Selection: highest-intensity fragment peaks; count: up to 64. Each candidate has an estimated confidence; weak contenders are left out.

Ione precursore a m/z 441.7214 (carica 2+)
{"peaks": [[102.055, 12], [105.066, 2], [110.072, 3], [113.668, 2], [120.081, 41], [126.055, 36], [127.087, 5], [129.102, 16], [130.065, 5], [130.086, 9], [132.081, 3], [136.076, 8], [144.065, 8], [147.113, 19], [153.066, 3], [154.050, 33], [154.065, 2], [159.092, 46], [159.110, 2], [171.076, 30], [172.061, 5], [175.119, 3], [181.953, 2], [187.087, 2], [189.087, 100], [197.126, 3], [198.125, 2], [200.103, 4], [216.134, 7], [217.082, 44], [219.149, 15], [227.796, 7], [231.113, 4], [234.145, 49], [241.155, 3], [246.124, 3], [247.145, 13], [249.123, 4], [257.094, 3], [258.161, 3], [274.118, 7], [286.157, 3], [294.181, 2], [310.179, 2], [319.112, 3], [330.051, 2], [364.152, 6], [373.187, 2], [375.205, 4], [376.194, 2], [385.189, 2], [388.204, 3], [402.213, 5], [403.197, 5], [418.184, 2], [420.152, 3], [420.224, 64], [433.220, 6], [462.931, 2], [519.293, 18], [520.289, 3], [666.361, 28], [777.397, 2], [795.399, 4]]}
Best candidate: SEFVWSK
Confidence: high, 99%
Molecular formula: C42H59N9O12
Theoretical neutral mass: 881.4283 Da
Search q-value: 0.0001
Protein match: Myomesin-1 (Myom1, Q62234)
Protein's organism: Mus musculus
Labelled peaks: {"189.087": "a2", "420.224": "y3", "234.145": "y2", "159.092": "immonium W", "217.082": "b2", "120.081": "immonium F", "666.361": "y5", "147.113": "y1", "519.293": "y4", "129.102": "y1-H2O", "219.149": "int(FV-CO)", "247.145": "int(FV)", "102.055": "immonium E", "130.086": "y1-NH3", "274.118": "int(WS)", "216.134": "y2-H2O", "364.152": "b3", "433.220": "int(FVW)", "402.213": "y3-H2O", "403.197": "y3-NH3", "795.399": "y6", "246.124": "int(WS-CO)", "286.157": "int(VW)", "258.161": "int(VW-CO)", "777.397": "y6-H2O", "373.187": "int(VWS)"}

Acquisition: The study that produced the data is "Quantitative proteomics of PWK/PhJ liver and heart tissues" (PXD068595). Derived from Mus musculus. Sample details: strain: PWK/PhJ; material: heart. Proteolytic enzyme: trypsin. Recorded with HCD fragmentation (instrument: Orbitrap Exploris 480).